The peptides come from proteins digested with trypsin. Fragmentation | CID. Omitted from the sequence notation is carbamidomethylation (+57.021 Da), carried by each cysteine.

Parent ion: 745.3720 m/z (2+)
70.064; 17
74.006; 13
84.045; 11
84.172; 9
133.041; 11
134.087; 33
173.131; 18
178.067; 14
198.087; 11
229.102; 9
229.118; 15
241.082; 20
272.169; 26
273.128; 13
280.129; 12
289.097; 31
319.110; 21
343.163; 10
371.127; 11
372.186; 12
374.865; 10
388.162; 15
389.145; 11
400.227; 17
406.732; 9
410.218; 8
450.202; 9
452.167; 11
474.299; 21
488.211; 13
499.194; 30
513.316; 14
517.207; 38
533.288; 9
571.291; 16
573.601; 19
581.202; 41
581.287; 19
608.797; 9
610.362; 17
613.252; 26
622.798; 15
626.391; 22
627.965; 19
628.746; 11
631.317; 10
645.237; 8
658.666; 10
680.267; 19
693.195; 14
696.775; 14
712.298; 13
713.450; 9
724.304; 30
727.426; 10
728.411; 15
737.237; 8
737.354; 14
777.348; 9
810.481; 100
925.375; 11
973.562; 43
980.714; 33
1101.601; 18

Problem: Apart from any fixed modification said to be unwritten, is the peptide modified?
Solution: Modifications to report: none.

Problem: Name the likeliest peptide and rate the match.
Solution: EVCQYPSLIQPR (confidence 90%)

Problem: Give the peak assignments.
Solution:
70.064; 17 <immonium P>
74.006; 13 <unknown>
84.045; 11 <immonium E-H2O>
84.172; 9 <unknown>
133.041; 11 <unknown>
134.087; 33 <unknown>
173.131; 18 <unknown>
178.067; 14 <unknown>
198.087; 11 <unknown>
229.102; 9 <unknown>
229.118; 15 <b2>
241.082; 20 <unknown>
272.169; 26 <y2>
273.128; 13 <unknown>
280.129; 12 <unknown>
289.097; 31 <unknown>
319.110; 21 <unknown>
343.163; 10 <unknown>
371.127; 11 <unknown>
372.186; 12 <unknown>
374.865; 10 <unknown>
388.162; 15 <int VCQ>
389.145; 11 <b3>
400.227; 17 <y3>
406.732; 9 <unknown>
410.218; 8 <unknown>
450.202; 9 <unknown>
452.167; 11 <unknown>
474.299; 21 <unknown>
488.211; 13 <unknown>
499.194; 30 <b4-H2O>
513.316; 14 <y4>
517.207; 38 <b4>
533.288; 9 <unknown>
571.291; 16 <unknown>
573.601; 19 <unknown>
581.202; 41 <unknown>
581.287; 19 <unknown>
608.797; 9 <unknown>
610.362; 17 <unknown>
613.252; 26 <unknown>
622.798; 15 <y10-NH3^2>
626.391; 22 <y5>
627.965; 19 <unknown>
628.746; 11 <unknown>
631.317; 10 <y10^2>
645.237; 8 <unknown>
658.666; 10 <unknown>
680.267; 19 <b5>
693.195; 14 <unknown>
696.775; 14 <unknown>
712.298; 13 <unknown>
713.450; 9 <unknown>
724.304; 30 <unknown>
727.426; 10 <unknown>
728.411; 15 <unknown>
737.237; 8 <unknown>
737.354; 14 <unknown>
777.348; 9 <unknown>
810.481; 100 <y7>
925.375; 11 <unknown>
973.562; 43 <y8>
980.714; 33 <unknown>
1101.601; 18 <y9>

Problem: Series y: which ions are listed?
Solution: y2, y3, y4, y5, y7, y8, y9 and y10.